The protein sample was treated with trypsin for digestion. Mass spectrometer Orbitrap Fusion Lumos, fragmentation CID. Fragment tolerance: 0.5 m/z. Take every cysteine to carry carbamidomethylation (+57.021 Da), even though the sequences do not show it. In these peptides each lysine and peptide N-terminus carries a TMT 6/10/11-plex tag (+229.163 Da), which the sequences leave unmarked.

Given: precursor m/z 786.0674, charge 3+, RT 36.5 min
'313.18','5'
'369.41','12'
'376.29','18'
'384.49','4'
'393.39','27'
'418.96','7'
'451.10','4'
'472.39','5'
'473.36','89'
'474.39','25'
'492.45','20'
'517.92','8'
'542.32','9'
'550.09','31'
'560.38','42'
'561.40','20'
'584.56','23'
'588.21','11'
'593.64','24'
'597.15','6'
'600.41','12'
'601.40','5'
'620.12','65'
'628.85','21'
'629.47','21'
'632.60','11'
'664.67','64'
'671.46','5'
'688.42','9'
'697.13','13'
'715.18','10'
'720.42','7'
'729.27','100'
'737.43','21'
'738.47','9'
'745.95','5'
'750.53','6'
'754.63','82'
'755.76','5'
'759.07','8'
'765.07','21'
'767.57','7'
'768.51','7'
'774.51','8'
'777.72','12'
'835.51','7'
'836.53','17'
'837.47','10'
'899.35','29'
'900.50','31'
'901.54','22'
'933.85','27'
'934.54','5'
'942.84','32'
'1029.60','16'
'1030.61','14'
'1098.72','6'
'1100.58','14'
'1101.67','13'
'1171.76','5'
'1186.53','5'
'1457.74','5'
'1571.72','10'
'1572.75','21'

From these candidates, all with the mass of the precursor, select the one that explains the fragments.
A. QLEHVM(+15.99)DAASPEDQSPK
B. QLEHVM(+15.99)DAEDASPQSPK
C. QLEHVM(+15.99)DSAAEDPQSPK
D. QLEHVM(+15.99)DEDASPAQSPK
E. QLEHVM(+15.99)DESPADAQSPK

Answer: C
b and y ions with a match: 18 for A, 18 for B, 26 for C, 19 for D and 16 for E.

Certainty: confident
Fragment ions:
* 369.41 = b4^2
* 376.29 = y1
* 393.39 = y5^2
* 418.96 = b5^2
* 473.36 = y2
* 474.39 = y2 isotope
* 492.45 = b6^2
* 550.09 = b7^2
* 560.38 = y3
* 561.40 = y3 isotope
* 593.64 = b8^2
* 600.41 = b3
* 601.40 = b3 isotope
* 620.12 = b9-H2O^2
* 628.85 = b9^2
* 664.67 = b10^2
* 671.46 = y4-NH3
* 688.42 = y4
* 729.27 = b11^2
* 737.43 = b4
* 738.47 = b4 isotope
* 767.57 = y5-H2O
* 768.51 = y5-NH3
* 836.53 = b5
* 837.47 = b5 isotope
* 899.35 = b14^2
* 900.50 = y6
* 901.54 = y6 isotope
* 934.54 = y15-H2O^2
* 942.84 = b15^2
* 1029.60 = y7
* 1098.72 = b7
* 1100.58 = y8
* 1171.76 = y9
* 1571.72 = b12